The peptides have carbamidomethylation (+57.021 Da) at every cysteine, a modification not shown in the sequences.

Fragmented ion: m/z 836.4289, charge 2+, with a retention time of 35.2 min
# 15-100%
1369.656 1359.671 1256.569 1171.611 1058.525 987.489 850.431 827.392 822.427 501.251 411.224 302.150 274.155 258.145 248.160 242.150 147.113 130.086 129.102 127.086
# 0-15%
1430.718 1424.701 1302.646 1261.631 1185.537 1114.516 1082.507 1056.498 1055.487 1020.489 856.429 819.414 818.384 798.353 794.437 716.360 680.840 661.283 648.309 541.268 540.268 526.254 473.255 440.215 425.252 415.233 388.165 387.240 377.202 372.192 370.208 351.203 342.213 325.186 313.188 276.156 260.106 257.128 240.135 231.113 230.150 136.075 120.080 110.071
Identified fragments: 147.113 [y1 +K], 248.160 [y2 +T], 411.224 [y3 +Y], 526.254 [y4 +D], 850.431 [y7 +PQV], 987.489 [y8 +H], 1058.525 [y9 +A], 1171.611 [y10 +I], 1302.646 [y11 +M], 1359.671 [y12 +G], 1430.718 [y13 +A], 242.150 [b3 +AGI], 313.188 [b4 +A], 370.208 [b5 +G], 501.251 [b6 +M], 822.427 [b9 +IAH], 1261.631 [b13], 1424.701 [b14 +Y], 129.102 [y1-H2O], 130.086 [y1-NH3], 230.150 [y2-H2O], 342.213 [a5], 473.255 [a6], 794.437 [a9], 260.106 [internal-AGM], 302.150 [internal-GMI], 325.186 [internal-PQV], 440.215 [internal-PQVD], 110.071 [H immonium], 136.075 [Y immonium]
Shortlist:
1) AGIAGMIAHPQVDYTK (prob. 0.99)
Molecular formula: C74H118N20O22S

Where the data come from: Taxon: Prevotella intermedia ATCC 25611 = DSM 20706. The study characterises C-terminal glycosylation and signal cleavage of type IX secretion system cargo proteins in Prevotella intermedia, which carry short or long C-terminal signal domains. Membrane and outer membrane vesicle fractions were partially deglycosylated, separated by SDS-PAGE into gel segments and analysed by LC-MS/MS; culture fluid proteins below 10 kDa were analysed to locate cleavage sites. The sample: strain: ATCC 25611; medium: brain-heart infusion and tryptic soy broth with hemin, vitamin K and cysteine; time: 24 h growth. Cleavage enzyme: trypsin. Recorded on Orbitrap Fusion Lumos.